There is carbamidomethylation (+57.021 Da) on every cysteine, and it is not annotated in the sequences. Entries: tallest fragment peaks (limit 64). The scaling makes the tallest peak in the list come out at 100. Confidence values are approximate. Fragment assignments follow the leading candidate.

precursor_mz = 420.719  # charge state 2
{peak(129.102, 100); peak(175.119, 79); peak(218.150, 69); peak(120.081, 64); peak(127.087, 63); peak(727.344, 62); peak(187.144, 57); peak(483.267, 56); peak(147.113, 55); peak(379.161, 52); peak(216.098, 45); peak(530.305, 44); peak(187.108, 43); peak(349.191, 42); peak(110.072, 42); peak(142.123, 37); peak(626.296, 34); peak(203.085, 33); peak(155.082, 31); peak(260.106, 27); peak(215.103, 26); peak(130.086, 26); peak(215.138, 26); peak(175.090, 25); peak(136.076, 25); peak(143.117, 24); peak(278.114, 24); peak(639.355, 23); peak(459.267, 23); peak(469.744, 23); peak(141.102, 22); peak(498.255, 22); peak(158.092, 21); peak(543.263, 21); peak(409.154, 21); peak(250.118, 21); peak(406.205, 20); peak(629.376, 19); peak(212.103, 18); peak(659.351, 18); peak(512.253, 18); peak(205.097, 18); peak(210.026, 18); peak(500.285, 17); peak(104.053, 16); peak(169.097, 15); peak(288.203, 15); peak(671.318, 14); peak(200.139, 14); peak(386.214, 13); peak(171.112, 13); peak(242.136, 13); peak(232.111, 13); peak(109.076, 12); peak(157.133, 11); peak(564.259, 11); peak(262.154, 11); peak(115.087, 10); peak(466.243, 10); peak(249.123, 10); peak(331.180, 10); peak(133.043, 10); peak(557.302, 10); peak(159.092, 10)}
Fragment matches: y1 +K (147.113) | y2 +A (218.150) | y3 +M (349.191) | y4 +Y (512.253) | y5 +N (626.296) | y6 +T (727.344) | b2 +IT (215.138) | y1-H2O (129.102) | y1-NH3 (130.086) | y2-H2O (200.139) | y3-H2O (331.180) | a2 (187.144) | internal TNY (379.161) | internal NYM (409.154) | Imm-M (104.053) | Imm-Y (136.076)
Peptide matches:
- ITNYMAK (confidence 0.99)
Modified residues: none
Chemical formula: C37H61N9O11S
Monoisotopic mass: 839.4211 Da
Bond coverage: 6 of 6
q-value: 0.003
Species: Chlamydomonas reinhardtii
Precursor neutral mass: 839.423 Da
Residues the ladder does not order: none

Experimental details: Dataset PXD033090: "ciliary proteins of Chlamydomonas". The biological material was derived from Chlamydomonas reinhardtii. Conditions of this sample: strain: 21gr (CC-1690, mt+); genotype: wild type; material: cilia. Digestion protease: trypsin. MS instrument: Q Exactive HF | fragmentation: HCD.